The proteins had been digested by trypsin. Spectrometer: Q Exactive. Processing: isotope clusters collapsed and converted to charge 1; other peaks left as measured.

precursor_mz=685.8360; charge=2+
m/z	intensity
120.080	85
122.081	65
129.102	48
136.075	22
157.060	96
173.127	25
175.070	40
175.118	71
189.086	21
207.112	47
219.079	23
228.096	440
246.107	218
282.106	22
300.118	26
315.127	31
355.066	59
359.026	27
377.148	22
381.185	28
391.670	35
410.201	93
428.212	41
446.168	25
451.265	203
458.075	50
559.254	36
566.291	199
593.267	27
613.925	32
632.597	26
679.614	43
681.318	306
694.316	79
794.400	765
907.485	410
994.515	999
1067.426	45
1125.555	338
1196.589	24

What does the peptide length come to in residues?
It has 12 residues.

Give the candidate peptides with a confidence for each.
SSAMSIIDDYLR - high

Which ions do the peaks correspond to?
136.075 (imm. Y); 157.060 (b2-H2O); 175.070 (b2); 175.118 (y1); 219.079 (int MS); 228.096 (b3-H2O); 246.107 (b3); 377.148 (b4); 446.168 (b5-H2O); 451.265 (y3); 559.254 (b6-H2O); 566.291 (y4); 681.318 (y5); 794.400 (y6); 907.485 (y7); 994.515 (y8); 1125.555 (y9); 1196.589 (y10)